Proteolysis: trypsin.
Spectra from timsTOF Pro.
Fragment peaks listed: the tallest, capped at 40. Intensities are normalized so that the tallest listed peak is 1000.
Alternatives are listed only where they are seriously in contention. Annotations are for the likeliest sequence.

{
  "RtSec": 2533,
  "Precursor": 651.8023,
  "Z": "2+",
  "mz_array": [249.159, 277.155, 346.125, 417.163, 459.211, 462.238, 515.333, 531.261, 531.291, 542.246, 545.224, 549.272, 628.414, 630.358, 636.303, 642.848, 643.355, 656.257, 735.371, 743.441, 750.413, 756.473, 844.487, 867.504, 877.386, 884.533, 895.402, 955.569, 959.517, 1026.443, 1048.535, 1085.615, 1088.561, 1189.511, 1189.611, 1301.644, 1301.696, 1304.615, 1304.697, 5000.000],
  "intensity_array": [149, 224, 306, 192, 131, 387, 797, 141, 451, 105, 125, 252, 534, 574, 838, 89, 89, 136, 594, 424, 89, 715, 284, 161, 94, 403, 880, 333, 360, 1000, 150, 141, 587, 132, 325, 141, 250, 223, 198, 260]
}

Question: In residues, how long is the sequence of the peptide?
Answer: 11 amino acid residues.

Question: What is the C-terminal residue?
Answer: Lysine (K)

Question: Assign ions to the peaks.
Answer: 1026.443 is y9 | 895.402 is y8 | 636.303 is y6 | 735.371 is y7 | 462.238 is y4 | 549.272 is y5 | 277.155 is b2 | 249.159 is a2 | 531.261 is y5-H2O | 1189.511 is y10 | 877.386 is y8-H2O

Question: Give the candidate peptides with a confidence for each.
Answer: LYMC[+57.0215]VSSPSMK - 99%